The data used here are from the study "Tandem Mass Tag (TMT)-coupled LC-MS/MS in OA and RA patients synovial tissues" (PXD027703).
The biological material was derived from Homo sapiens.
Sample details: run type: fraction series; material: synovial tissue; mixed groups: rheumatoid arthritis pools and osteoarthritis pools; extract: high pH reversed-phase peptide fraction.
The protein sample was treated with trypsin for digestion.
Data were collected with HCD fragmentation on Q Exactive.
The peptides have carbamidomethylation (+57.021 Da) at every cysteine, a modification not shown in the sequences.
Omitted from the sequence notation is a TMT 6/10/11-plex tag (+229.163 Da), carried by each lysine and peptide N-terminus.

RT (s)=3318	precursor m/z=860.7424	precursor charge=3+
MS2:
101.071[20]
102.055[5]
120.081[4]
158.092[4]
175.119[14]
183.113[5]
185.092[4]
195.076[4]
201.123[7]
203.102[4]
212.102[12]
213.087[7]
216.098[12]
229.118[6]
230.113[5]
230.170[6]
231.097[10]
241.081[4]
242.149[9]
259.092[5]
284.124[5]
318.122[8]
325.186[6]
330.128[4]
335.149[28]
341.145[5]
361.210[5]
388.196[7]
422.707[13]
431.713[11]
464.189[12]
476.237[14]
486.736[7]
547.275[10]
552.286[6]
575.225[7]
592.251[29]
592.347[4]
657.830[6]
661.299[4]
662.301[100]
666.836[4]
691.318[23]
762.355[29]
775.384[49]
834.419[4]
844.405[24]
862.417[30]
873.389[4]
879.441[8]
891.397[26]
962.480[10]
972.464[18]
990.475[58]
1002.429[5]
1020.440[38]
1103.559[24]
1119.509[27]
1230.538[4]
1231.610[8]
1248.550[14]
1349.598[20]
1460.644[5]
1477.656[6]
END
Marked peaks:
Imm-Q	101.071
Imm-E	102.055
y1-17	158.092
y1	175.119
LS-18 internal	183.113
LS internal	201.123
TE-28 internal	203.102
QT-18 internal	212.102
TE-18 internal	213.087
SQ internal	216.098
DL internal	229.118
QT internal	230.113
tag ion	230.170
TE internal	231.097
EE-18 internal	241.081
QL internal	242.149
EE internal	259.092
y2-17	318.122
EEA internal	330.128
y2	335.149
b1	361.210
y3	464.189
b2	476.237
b3	547.275
y4-17	575.225
y4	592.251
b4	662.301
y5	691.318
y6	762.355
b5	775.384
a6	834.419
b6-18	844.405
b6	862.417
y7-18	873.389
y7	891.397
a7	962.480
b7-18	972.464
b7	990.475
y8-18	1002.429
y8	1020.440
b8	1103.559
y9	1119.509
y10-18	1230.538
b9	1231.610
y10	1248.550
y11	1349.598
y12	1477.656
Proposed peptide: MDADLSQLQTEVEEAVQECR
Confidence: high, 99%
Mods: only the fixed ones | Elemental formula: C102[13C]4H175N28[15N]O41S2 | Error: +0.3 ppm | Explained intensity: 88% | From protein: Myosin-7 (MYH7, P12883) | Protein positions: 1730-1749 | Protein's organism: Homo sapiens | Observed mass: 2579.205 Da